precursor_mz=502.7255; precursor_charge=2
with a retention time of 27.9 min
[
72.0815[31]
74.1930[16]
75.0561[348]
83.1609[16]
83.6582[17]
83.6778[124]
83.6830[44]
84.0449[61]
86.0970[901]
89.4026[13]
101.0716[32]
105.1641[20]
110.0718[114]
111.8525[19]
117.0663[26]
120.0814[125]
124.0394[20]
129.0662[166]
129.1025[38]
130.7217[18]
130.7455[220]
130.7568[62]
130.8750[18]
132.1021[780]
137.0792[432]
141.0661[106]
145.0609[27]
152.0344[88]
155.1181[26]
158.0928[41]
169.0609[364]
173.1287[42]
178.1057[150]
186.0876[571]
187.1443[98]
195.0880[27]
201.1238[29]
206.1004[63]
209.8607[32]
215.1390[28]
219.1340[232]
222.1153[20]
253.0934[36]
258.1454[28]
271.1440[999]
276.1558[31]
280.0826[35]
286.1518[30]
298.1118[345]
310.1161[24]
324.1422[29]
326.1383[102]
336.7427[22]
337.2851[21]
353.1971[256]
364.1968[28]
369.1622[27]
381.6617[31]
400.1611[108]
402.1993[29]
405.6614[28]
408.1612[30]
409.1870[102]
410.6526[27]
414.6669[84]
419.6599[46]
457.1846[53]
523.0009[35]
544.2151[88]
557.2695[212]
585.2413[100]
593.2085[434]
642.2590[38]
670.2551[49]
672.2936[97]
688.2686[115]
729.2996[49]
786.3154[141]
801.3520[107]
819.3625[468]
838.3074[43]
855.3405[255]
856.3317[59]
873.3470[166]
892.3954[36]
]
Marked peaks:
mz,ion
86.0970,L/I immonium
132.1021,y1
186.0876,b2
819.3625,y8
169.0609,b2-NH3
855.3405,b9-H2O
219.1340,y2
557.2695,y6
873.3470,b9
786.3154,b8
120.0814,F immonium
110.0718,H immonium
400.1611,int FDH
801.3520,y8-H2O
585.2413,b5
672.2936,y7
84.0449,Q-NH3 immonium
457.1846,int FDHG
729.2996,b7
158.0928,a2
642.2590,b6
253.0934,int DH
101.0716,Q immonium
276.1558,y3
402.1993,y5-H2O
201.1238,y2-H2O
258.1454,y3-H2O
195.0880,int HG
145.0609,int GS
117.0663,int GS-CO
310.1161,int DHG
ID: GQFDHGSGSL
Probability correct: 99%
PTMs: none
Theoretical neutral mass: 1003.4359 Da
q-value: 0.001
Protein match: Thyroid hormone receptor-associated protein 3 (THRAP3, Q9Y2W1)
Residues: 300-309
Precursor neutral mass: 1003.436 Da
Order not shown by the fragments: G1-Q2

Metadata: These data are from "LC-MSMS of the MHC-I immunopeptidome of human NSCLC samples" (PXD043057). Source species: Homo sapiens. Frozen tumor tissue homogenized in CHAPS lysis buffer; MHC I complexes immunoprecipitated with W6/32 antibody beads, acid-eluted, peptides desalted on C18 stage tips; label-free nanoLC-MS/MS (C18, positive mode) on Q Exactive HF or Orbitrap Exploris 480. The sample: material: lung tumor tissue; clinical group: non-small cell lung carcinoma; extract: MHC class I immunoprecipitation (W6/32), eluted peptides. There was no protease digestion in this experiment.